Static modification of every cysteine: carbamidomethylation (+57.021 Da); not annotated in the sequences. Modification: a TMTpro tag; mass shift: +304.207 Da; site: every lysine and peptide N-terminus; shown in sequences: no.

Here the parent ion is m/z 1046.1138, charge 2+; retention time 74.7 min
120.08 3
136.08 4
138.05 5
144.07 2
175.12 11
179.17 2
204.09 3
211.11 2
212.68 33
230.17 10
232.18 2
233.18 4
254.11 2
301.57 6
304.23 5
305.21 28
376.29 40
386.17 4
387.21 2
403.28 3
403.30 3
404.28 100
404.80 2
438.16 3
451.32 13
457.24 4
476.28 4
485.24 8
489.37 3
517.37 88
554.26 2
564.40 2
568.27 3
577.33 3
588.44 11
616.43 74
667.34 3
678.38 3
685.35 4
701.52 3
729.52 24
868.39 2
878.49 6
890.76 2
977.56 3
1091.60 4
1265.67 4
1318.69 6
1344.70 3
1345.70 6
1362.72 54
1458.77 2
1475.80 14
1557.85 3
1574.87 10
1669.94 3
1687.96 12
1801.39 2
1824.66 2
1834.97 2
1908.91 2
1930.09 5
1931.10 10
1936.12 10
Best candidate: VLVIPSSNVSITTSTIR
Confidence in the match: good, 90%
Other candidates: none close
Modified residues: only the fixed ones; Elemental formula: C86[13C]7H164N22[15N]2O29; Calculated mass: 2090.2272 Da; Error: -6.7 ppm; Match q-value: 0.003; From protein: RCG44159 (Fam8a1, A6J712); Protein positions: 325-341; Protein's organism: Rattus norvegicus; Observed mass: 2090.213 Da; Stretches of unproven order: S10-I11, S14-I16
Ions assigned: 175.12 -> y1, 305.21 -> intact tag, 376.29 -> a1, 386.17 -> internal-PSSN, 404.28 -> b1, 476.28 -> y4, 485.24 -> internal-PSSNV, 489.37 -> a2, 517.37 -> b2, 577.33 -> y5, 588.44 -> a3, 616.43 -> b3, 678.38 -> y6, 701.52 -> a4, 729.52 -> b4, 878.49 -> y8, 977.56 -> y9, 1091.60 -> y10, 1265.67 -> y12, 1344.70 -> y13-H2O, 1345.70 -> y13-NH3, 1362.72 -> y13, 1458.77 -> y14-NH3, 1475.80 -> y14, 1557.85 -> y15-NH3, 1574.87 -> y15, 1669.94 -> y16-H2O, 1687.96 -> y16

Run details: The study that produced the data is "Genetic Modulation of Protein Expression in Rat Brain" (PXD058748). The sample was prepared from Rattus norvegicus. Conditions of this sample: material: whole brain. Digestion: trypsin. These are HCD spectra acquired on Orbitrap Fusion.